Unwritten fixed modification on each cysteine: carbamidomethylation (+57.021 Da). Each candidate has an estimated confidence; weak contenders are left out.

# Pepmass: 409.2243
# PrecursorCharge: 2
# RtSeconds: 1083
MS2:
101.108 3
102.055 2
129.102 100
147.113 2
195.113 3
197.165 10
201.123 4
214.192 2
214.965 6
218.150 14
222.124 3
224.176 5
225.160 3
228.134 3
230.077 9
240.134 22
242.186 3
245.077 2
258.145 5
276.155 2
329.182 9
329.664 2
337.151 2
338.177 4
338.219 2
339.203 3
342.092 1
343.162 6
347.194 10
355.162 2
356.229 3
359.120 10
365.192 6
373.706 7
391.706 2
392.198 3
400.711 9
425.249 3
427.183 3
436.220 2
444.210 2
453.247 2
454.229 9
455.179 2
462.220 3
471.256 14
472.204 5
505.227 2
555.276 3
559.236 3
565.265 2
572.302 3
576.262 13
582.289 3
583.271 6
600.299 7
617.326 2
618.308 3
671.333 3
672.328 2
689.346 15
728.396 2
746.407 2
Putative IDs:
1. KLNDEKA (firm)
Calculated monoisotopic mass: 816.4341 Da; Mass error: -0.1 ppm; Share of listed intensity explained: 45%; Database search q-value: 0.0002; Measured neutral mass: 816.434 Da; Order not shown by the fragments: none
Ions assigned:
218.150 → y2
347.194 → y3
462.220 → y4
576.262 → y5
689.346 → y6
242.186 → b2
356.229 → b3
471.256 → b4
600.299 → b5
728.396 → b6
201.123 → y2-NH3
329.182 → y3-H2O
444.210 → y4-H2O
559.236 → y5-NH3
671.333 → y6-H2O
224.176 → b2-H2O
225.160 → b2-NH3
338.219 → b3-H2O
339.203 → b3-NH3
453.247 → b4-H2O
454.229 → b4-NH3
582.289 → b5-H2O
583.271 → b5-NH3
101.108 → a1
214.192 → a2
572.302 → a5
400.711 → p-NH3 2+
343.162 → int. LND
359.120 → int. NDE
472.204 → int. LNDE
102.055 → immonium E

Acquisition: The biological material was derived from Nautilia sp. PV-1. Cells lysed in Laemmli buffer with sonication and urea, SDS-PAGE gel bands trypsin-digested, peptides desalted on a precolumn and separated on a 75 µm nano column; label-free spectral counting on Q Exactive HF with nanoelectrospray. For digestion, trypsin was used. Run on Q Exactive HF.